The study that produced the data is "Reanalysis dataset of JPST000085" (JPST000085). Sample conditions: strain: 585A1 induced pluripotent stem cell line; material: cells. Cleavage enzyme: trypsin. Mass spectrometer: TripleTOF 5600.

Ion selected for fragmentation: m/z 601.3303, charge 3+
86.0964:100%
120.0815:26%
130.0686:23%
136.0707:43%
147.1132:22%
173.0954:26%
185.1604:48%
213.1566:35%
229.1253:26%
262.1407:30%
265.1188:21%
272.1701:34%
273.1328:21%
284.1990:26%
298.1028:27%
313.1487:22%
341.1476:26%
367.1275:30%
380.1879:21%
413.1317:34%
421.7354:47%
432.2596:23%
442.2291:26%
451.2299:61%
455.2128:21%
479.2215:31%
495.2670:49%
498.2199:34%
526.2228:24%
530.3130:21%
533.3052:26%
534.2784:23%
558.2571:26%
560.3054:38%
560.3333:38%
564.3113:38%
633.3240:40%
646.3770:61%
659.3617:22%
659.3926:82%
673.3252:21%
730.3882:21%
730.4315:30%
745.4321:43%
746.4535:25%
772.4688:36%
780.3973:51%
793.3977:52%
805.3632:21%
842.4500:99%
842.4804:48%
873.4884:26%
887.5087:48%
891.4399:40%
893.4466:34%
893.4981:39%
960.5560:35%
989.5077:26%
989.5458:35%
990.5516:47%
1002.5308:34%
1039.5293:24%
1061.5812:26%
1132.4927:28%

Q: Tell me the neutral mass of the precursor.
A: 1800.969 Da, the result of (m/z minus 1.00728) times 3.

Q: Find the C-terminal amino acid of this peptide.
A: Lysine, K.

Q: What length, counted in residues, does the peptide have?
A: Peptide length = 17 residues.

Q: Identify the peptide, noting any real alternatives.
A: LGLLDTQTSQVLTAVDK - confident, 99%

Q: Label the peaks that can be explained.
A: 86.10 = imm. L/I; 842.45 = b8; 646.38 = y6; 745.43 = y7; 262.14 = y2; 1061.58 = y10; 284.20 = b3; 873.49 = y8; 1039.53 = b10-H2O; 147.11 = y1